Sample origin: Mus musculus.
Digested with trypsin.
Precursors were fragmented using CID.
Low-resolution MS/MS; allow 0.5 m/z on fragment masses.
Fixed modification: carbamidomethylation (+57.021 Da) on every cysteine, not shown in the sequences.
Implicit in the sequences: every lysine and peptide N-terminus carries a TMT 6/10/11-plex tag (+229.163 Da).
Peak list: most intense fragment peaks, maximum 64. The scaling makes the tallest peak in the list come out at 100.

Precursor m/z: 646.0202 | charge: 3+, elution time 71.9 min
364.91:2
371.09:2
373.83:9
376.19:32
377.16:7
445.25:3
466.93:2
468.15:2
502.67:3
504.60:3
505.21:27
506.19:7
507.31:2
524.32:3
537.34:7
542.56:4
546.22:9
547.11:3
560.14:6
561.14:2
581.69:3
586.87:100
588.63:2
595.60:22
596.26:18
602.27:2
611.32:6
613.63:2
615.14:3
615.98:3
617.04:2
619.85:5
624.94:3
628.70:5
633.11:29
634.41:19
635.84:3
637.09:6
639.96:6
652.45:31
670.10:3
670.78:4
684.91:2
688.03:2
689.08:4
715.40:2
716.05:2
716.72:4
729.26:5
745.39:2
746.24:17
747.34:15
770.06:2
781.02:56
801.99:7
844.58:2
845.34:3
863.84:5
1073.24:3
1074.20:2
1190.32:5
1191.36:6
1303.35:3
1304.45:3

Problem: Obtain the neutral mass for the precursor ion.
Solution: 1935.039 Da. Working: subtract the proton mass 1.00728 from the m/z, then multiply by 3.

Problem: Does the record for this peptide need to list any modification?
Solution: No.

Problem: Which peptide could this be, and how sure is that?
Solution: MAQESLDSVLQEK
Chance of being right: 0.99

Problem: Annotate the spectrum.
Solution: 373.83: y4++ | 376.19: y1+ | 377.16: y1+ 13C | 445.25: b6++ | 502.67: b7++ | 505.21: y2+ | 506.19: y2+ 13C | 524.32: y7++ | 546.22: b8++ | 560.14: b3+ | 561.14: b3+ 13C | 586.87: b9-H2O++ | 595.60: b9++ | 633.11: y3+ | 652.45: b10++ | 729.26: y4-NH3+ | 746.24: y4+ | 781.02: b12++ | 845.34: y5+ | 1190.32: b9+

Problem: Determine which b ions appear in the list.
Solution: b3, b6, b7, b8, b9, b10 and b12.

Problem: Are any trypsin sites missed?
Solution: The peptide contains none.

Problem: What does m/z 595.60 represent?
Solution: m/z 595.60 corresponds to b9++, i.e. the first 9 residues (MAQESLDSV), charge 2+.